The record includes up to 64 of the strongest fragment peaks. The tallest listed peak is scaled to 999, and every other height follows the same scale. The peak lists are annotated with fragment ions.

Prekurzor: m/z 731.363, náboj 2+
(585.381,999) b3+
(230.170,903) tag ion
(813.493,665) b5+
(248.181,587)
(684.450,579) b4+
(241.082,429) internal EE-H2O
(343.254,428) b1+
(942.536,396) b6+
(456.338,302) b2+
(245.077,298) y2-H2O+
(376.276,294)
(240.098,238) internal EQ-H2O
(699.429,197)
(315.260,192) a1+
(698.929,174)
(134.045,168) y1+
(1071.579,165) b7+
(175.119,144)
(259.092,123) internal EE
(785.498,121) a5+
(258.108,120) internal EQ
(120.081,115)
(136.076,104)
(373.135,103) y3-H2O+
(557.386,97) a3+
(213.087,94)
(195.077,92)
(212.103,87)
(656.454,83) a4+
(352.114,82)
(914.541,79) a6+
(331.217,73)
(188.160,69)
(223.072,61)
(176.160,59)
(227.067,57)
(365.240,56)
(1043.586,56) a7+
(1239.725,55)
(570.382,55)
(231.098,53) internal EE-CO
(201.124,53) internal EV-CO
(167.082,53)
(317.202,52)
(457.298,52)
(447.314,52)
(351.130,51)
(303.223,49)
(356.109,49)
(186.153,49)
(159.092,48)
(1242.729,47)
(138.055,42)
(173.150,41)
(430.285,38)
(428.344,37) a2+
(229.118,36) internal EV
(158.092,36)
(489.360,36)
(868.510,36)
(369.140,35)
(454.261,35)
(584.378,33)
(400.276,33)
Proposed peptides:
#1 [+229.1629]-IIEVEEEQED (confidence 0.99)
PTMs: a TMT 6/10/11-plex tag on the N-terminus; Theoretical neutral mass: 1460.7085 Da; Share of listed intensity explained: 67%; Species: Homo sapiens; Measured neutral mass: 1460.711 Da

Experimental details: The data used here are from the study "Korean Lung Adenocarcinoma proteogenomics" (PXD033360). The sample material stems from Homo sapiens. Experimental condition: material: lung tissue; clinical group: never-smoker lung adenocarcinoma without EGFR or ALK alteration; extract: tryptic peptides, high-pH reversed-phase fraction, global proteome; fraction: 1. Digestion protease: trypsin. The peptide ions were fragmented by HCD; the mass spectrometer was Q Exactive.